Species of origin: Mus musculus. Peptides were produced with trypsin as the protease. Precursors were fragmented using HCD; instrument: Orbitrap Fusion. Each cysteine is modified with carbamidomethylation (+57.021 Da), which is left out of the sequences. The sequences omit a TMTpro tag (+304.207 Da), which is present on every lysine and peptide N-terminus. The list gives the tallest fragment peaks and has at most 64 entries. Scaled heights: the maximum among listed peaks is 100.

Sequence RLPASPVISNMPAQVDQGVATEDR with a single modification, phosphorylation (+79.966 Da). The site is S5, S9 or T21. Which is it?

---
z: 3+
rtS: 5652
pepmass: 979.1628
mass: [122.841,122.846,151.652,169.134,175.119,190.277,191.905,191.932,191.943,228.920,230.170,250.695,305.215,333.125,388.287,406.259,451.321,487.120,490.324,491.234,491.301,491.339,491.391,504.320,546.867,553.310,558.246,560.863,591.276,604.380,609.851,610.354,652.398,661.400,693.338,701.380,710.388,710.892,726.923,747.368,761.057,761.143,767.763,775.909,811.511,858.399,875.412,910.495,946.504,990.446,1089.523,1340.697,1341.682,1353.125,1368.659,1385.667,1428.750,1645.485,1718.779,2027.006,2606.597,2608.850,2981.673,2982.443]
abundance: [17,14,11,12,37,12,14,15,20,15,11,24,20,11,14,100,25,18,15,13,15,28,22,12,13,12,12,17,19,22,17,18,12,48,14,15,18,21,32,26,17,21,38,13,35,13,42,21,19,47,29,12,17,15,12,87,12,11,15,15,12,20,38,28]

Checked against b7^2 at 553.310, b8^2 at 609.851 and y19 at 2027.006: S5 fits, no fit for S9. When tested against y9 at 990.446, y10 at 1089.523 and y13 at 1385.667, the placement at S5 holds and the placement at T21 does not. The modification is on S5: RLPAS[Phospho]PVISNMPAQVDQGVATEDR.

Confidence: almost certain
Marked peaks:
175.12  y1
305.22  whole tag
333.13  internal SNM
406.26  b5-98^2
504.32  b7-98^2
553.31  b7^2
560.86  b8-98^2
591.28  y5
604.38  b9-98^2
609.85  b8^2
610.35  b8^2 M+1
661.40  b10-98^2
693.34  y13^2
701.38  b10-18^2
710.39  b10^2
710.89  b10^2 M+1
726.92  b11-98^2
747.37  y7
775.91  b11^2
811.51  b5-98
858.40  y8-17
946.50  precursor-98^3
990.45  y9
1089.52  y10
1385.67  y13
2027.01  y19